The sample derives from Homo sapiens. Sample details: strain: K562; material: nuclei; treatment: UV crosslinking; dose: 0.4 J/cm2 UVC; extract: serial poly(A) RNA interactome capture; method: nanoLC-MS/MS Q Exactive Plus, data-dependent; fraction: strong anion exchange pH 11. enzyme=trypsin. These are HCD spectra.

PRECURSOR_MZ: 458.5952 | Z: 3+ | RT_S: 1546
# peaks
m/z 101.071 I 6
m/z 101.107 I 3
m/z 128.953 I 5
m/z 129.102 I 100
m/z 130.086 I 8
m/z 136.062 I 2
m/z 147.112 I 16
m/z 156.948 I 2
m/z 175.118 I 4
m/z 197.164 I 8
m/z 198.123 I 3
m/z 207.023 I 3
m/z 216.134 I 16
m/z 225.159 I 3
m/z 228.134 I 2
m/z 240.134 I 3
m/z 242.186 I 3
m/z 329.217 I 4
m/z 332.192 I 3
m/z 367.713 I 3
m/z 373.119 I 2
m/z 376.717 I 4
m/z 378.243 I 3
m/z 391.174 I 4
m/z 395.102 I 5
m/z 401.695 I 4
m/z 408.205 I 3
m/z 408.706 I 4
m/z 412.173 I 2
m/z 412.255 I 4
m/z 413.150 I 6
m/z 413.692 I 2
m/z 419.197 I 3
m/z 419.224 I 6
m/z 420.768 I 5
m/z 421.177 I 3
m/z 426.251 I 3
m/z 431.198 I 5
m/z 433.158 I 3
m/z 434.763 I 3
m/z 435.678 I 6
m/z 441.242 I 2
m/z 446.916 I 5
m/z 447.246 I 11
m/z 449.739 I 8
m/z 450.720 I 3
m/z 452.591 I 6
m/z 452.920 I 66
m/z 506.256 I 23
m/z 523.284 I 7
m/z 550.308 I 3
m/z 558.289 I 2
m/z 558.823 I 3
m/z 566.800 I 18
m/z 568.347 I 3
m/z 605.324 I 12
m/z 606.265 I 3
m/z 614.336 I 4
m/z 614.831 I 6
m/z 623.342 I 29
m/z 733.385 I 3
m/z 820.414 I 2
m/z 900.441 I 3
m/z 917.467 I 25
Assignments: y1 (147.112) | y3 (332.192) | y4 (419.224) | y5 (506.256) | y6 (605.324) | y7 (733.385) | y8 (820.414) | y9 (917.467) | y10++ (523.284) | y11++ (566.800) | y12++ (623.342) | b2 (242.186) | b3 (329.217) | b8++ (434.763) | b11++ (550.308) | b12++ (614.336) | y1-H2O (129.102) | y1-NH3 (130.086) | y9-NH3 (900.441) | y9-NH3++ (450.720) | y11-NH3++ (558.289) | y12-NH3++ (614.831) | b2-NH3 (225.159) | b7-NH3++ (376.717) | b8-NH3++ (426.251) | a1 (101.107) | parent-H2O+++ (452.591) | parent-NH3+++ (452.920) | internal-SK-H2O (198.123) | internal-SK (216.134) | internal-QV (228.134) | internal-KPSQ (441.242) | immonium Q (101.071)
Interpretation: KLSKPSQVSSGQK
Confidence: high, 99%
Formula: C58H104N18O20; Mass error: -2.7 ppm; Share of listed intensity explained: 76%; From protein: Ribosome biogenesis protein BMS1 homolog (BMS1, Q14692); Neutral mass: 1372.764 Da; Stretches of unproven order: none